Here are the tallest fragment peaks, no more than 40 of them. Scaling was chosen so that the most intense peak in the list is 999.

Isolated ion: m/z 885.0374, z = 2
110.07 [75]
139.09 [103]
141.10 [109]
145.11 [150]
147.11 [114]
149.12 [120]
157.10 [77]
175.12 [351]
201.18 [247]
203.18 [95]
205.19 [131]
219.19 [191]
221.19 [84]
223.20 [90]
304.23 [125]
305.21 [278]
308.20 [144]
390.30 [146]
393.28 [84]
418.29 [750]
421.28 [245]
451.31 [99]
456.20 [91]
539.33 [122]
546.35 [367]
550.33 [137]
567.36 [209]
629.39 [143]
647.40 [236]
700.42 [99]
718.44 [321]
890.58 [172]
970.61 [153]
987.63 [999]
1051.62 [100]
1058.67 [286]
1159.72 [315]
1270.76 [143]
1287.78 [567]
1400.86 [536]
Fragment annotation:
  175.12 y1 +R
  1051.62 y9
  418.29 b1 +[+304.2054]-I
  546.35 b2 +Q
  647.40 b3 +T
  718.44 b4 +A
  567.36 y5-CH4SO
  890.58 y8-CH4SO
  987.63 y9-CH4SO
  1058.67 y10-CH4SO
  1159.72 y11-CH4SO
  1287.78 y12-CH4SO
  629.39 b3-H2O
  700.42 b4-H2O
  390.30 a1
  308.20 PPL internal
  421.28 PPLL internal
  305.21 intact tag
Candidate: [+304.2054]-IQTAPPLLPM[+15.9949]LVR
Match probability: 0.90
Modified residues: an iTRAQ 8-plex tag on the N-terminus and oxidation on M10 | Monoisotopic mass: 1768.0588 Da | Error: +0.8 ppm | Intensity explained: 65% | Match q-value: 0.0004 | Protein match: Amine oxidase (PTTT1_LOCUS12272, A0A8J9X259) | Precursor neutral mass: 1768.060 Da | Order not shown by the fragments: P5-V12

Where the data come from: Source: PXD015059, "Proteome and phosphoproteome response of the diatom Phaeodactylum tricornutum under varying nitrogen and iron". The sample under study is from Phaeodactylum tricornutum. Sample details: material: cells. Peptides were produced with trypsin as the protease. Acquired on LTQ Orbitrap Velos.